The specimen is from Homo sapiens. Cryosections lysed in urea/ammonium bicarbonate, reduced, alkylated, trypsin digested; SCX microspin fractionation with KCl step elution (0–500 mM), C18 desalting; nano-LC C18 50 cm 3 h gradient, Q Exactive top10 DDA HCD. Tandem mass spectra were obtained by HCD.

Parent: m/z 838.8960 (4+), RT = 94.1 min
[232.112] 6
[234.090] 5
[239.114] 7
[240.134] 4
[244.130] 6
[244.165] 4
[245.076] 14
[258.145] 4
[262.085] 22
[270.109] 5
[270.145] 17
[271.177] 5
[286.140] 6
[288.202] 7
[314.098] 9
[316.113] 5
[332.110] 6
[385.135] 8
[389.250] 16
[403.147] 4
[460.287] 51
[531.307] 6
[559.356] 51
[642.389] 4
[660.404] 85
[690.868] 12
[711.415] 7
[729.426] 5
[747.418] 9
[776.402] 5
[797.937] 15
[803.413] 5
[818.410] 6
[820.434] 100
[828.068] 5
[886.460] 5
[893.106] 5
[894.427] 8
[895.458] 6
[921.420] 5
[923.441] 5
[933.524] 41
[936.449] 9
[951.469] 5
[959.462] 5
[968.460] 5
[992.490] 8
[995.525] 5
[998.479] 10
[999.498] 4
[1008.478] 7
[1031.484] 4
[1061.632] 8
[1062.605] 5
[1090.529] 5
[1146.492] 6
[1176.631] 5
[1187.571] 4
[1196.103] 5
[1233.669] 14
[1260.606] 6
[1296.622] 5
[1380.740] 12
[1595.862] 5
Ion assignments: {"288.202": "y2", "389.250": "y3", "460.287": "y4", "559.356": "y5", "660.404": "y6", "820.434": "y7", "933.524": "y8", "1061.632": "y9", "531.307": "y9++", "1176.631": "y10", "1233.669": "y11", "1380.740": "y12", "690.868": "y12++", "747.418": "y13++", "797.937": "y14++", "1146.492": "b20++", "271.177": "y2-NH3", "642.389": "y6-H2O", "803.413": "y7-NH3", "234.090": "int(C(+57.02)T-CO)", "239.114": "int(HT)", "244.130": "int(DK)", "245.076": "int(DE)", "262.085": "int(C(+57.02)T)", "286.140": "int(VAD)", "314.098": "int(DES-H2O)", "316.113": "int(ADE)", "332.110": "int(DES)", "403.147": "int(ADES)"}
Candidates, best first:
1. (+42.01)-C(+57.02)VADESAENC(+57.02)DKSLHTLFGDKLC(+57.02)TVATLR [90%]
Mods: acetylation on the N-terminus, carbamidomethylation on C1, carbamidomethylation on C10 and carbamidomethylation on C23; Formula: C139H226N40O50S3; Monoisotopic mass: 3351.5534 Da; Precursor mass error: +0.5 ppm; Share of listed intensity explained: 72%; Bond coverage: 13 of 28; Protein: Albumin (ALB, P02768); Organism: Homo sapiens; Precursor neutral mass: 3351.555 Da; Order taken from the database: C1-H15, L28-R29